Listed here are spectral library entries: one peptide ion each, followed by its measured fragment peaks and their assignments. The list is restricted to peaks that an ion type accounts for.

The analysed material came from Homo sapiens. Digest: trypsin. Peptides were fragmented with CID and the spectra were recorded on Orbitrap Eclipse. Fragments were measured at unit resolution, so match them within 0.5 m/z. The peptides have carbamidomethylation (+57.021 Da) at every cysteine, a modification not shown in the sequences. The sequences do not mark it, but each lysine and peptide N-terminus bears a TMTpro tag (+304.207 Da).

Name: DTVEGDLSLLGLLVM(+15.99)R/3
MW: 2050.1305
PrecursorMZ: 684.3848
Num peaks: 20
421.2 25 y3
465.8 6 y8(2+)
534.3 23 y4
552.3 40 b8-H2O(2+)
561.3 11 b8(2+)
609.0 100 b9-H2O(2+)
618.0 22 b9(2+)
620.5 8 b3
647.5 14 y5
665.5 12 b10-H2O(2+)
674.5 34 b10(2+)
703.0 45 b11(2+)
704.5 55 y6
705.4 18 y6 isotope
759.3 42 b12(2+)
816.1 47 b13(2+)
817.4 30 y7
865.6 32 b14(2+)
921.6 6 b6
939.0 9 b15(2+)
Estimated probability: 0.99

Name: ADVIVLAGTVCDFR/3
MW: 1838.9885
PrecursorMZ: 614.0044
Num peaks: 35
322.2 14 y2
401.9 42 b5(2+)
437.2 4 y3
458.4 97 b6(2+)
494.0 100 b7(2+)
510.9 9 y9-H2O(2+)
519.9 7 y9(2+)
522.5 25 b8(2+)
564.0 38 b9-H2O(2+)
573.0 22 b9(2+)
590.4 5 b3
597.3 34 y4
598.3 10 y4 isotope
622.4 5 b10(2+)
696.3 14 y5
697.4 4 y5 isotope
702.6 6 b11(2+)
703.4 15 b4
704.6 5 b4 isotope
751.1 31 b12-H2O(2+)
797.4 11 y6
798.5 5 y6 isotope
802.5 25 b5
803.5 8 b5 isotope
833.6 8 b13(2+)
836.4 25 y7-H2O
837.4 11 y7-H2O isotope
854.4 38 y7
855.4 17 y7 isotope
907.4 17 y8-H2O
908.4 8 y8-H2O isotope
915.6 4 b6
925.4 6 y8
926.5 4 y8 isotope
1020.5 4 y9-H2O
Estimated probability: 0.99

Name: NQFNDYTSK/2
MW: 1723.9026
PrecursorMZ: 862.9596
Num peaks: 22
419.3 10 b1
451.3 20 y1
538.3 22 y2
547.4 16 b2
639.4 25 y3
677.5 10 b3-NH3
694.4 18 b3
802.4 100 y4
803.4 15 y4 isotope
808.4 19 b4
854.3 38 prec-H2O(2+)
906.4 10 b5-NH3
917.5 13 y5
923.5 97 b5
924.5 18 b5 isotope
1031.5 22 y6
1086.5 20 b6
1087.6 8 b6 isotope
1178.7 25 y7
1187.6 20 b7
1274.6 14 b8
1306.7 15 y8
Estimated probability: 0.99

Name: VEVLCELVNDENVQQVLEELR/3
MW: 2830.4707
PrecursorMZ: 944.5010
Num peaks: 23
417.2 11 y3
546.3 21 y4
659.4 25 y5
745.5 11 b4
758.4 13 y6
843.1 9 y14(2+)
886.5 17 y7
900.6 16 b13-H2O(2+)
909.6 61 b13(2+)
1014.6 20 y8
1015.7 8 y8 isotope
1034.5 10 b6
1037.5 15 b15(2+)
1077.9 8 b16-H2O(2+)
1087.2 100 b16(2+)
1113.7 12 y9
1147.7 12 b7
1208.3 27 b18(2+)
1227.7 9 y10
1246.7 26 b8
1247.7 13 b8 isotope
1272.8 17 b19(2+)
1329.5 17 b20(2+)
Estimated probability: 0.99